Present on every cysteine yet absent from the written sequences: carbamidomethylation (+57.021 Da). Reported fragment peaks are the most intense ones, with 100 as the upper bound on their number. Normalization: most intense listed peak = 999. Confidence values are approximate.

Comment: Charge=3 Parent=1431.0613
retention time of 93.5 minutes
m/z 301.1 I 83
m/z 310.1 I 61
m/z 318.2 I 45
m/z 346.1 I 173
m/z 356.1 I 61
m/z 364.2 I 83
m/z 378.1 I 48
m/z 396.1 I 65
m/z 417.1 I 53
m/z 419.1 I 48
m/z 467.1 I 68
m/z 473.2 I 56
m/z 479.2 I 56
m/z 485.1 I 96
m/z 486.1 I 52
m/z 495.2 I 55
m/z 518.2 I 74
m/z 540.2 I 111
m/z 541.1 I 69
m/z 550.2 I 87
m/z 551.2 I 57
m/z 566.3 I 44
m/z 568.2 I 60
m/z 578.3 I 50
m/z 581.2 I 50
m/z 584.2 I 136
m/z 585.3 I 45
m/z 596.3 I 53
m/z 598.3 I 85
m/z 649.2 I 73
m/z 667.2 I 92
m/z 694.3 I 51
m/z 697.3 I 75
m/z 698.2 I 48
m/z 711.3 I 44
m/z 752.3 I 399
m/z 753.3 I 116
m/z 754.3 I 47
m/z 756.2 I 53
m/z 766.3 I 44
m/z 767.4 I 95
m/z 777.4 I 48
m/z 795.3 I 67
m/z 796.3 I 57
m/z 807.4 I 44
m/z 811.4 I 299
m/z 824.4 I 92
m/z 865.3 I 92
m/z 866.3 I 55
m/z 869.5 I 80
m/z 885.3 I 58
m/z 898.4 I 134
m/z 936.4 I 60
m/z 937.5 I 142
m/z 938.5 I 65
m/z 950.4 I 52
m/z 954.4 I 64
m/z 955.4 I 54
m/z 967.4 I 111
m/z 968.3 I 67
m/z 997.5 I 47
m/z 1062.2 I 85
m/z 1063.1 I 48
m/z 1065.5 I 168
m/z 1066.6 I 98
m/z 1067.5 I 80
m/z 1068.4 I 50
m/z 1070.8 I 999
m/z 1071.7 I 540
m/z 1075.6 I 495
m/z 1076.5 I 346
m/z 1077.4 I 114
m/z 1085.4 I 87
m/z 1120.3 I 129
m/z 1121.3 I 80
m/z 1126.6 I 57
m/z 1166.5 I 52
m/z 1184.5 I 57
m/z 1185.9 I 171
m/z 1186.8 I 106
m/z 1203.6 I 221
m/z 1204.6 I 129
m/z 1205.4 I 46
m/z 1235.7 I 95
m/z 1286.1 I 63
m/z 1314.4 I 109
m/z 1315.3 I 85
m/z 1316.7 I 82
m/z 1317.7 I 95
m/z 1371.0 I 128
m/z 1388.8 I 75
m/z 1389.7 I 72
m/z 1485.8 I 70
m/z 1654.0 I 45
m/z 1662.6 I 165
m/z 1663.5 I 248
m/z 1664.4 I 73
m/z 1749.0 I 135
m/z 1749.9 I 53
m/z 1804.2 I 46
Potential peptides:
1) VTYMTAQGDPEEEVIGTVMVPGSQNN[Deamidated]LLLKPLLPDTEYK	doubtful
2) VTYMTAQGDPEEEVIGTVMVPGSQN[Deamidated]NLLLKPLLPDTEYK	doubtful
3) VTYMTAQGDPEEEVIGTVMVPGSQ[Deamidated]NNLLLKPLLPDTEYK	doubtful
4) VTYMTAQGDPEEEVIGTVMVPGSQNNLLLKPLLPDTEYK selected as M+1	doubtful
Species: Homo sapiens; Observed mass: 4290.162 Da
Matched peaks under the best match: 310.1 is y(2)+, 346.1 is b(3)-H2O+, 364.2 is b(3)+, 495.2 is b(4)+, 540.2 is y(4)+, 568.2 is a(5)+, 578.3 is b(5)-H2O+, 596.3 is b(5)+, 649.2 is b(6)-H2O+, 667.2 is b(6)+, 752.3 is y(6)+, 753.3 is y(6)+ iso1, 767.4 is a(7)+, 777.4 is b(7)-H2O+, 795.3 is b(7)+, 824.4 is a(8)+ or y(22)+++, 865.3 is y(7)+, 866.3 is y(7)+ iso1, 967.4 is b(9)+, 968.3 is b(9)+ iso1, 1062.2 is y(19)-H2O++, 1070.8 is y(19)++, 1075.6 is y(9)+, 1076.5 is y(9)+ iso1, 1203.6 is y(10)+, 1204.6 is y(10)+ iso1, 1235.7 is y(22)++, 1286.1 is y(23)++, 1316.7 is y(11)+, 1317.7 is b(25)++, 1371.0 is y(25)++, 1662.6 is y(30)++, 1749.0 is y(32)++

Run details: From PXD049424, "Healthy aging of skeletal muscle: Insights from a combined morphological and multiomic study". Material from Homo sapiens was analysed. Conditions of this sample: material: skeletal muscle biopsy; clinical group: healthy (no neuromuscular disorder); extract: whole tissue protein lysate, tryptic digest. The peptides come from proteins digested with trypsin. Acquisition: HCD on Orbitrap Fusion Lumos. Fragment tolerance: 0.5 m/z.